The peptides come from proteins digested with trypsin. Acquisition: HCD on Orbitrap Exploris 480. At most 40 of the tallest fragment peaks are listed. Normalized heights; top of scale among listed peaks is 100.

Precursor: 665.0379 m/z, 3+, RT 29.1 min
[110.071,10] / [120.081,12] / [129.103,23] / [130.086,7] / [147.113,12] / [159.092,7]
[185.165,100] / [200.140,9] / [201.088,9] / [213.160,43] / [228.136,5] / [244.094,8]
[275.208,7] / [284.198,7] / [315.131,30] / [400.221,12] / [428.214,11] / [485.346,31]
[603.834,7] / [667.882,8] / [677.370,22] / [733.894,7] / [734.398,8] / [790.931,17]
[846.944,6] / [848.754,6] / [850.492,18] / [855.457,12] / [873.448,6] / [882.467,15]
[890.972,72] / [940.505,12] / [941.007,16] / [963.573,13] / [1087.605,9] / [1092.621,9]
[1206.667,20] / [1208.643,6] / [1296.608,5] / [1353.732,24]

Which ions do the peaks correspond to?
y1 +K: 147.113
y2 +K: 275.208
y4 +PL: 485.346
y7 +NNH: 850.492
y8 +I: 963.573
y9 +E: 1092.621
y10 +N: 1206.667
y10^2: 603.834
y11 +F: 1353.732
y11^2: 677.370
y13^2 +NI: 790.931
y14^2 +E: 855.457
y15^2 +A: 890.972
y16^2 +V: 940.505
b2 +IV: 213.160
b3 +A: 284.198
y1-H2O: 129.103
y1-NH3: 130.086
y14-NH3^2: 846.944
y15-NH3^2: 882.467
a2: 185.165
internal NI-CO: 200.140
internal AE: 201.088
internal NI: 228.136
internal EN: 244.094
internal AEN: 315.131
internal AENI: 428.214
immonium H: 110.071
immonium F: 120.081
y16^2 13C: 941.007

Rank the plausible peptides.
IVAENIFNEINNHPLKK, 99%

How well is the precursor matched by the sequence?
The calculated m/z is 665.0337, so the error is +6.3 ppm.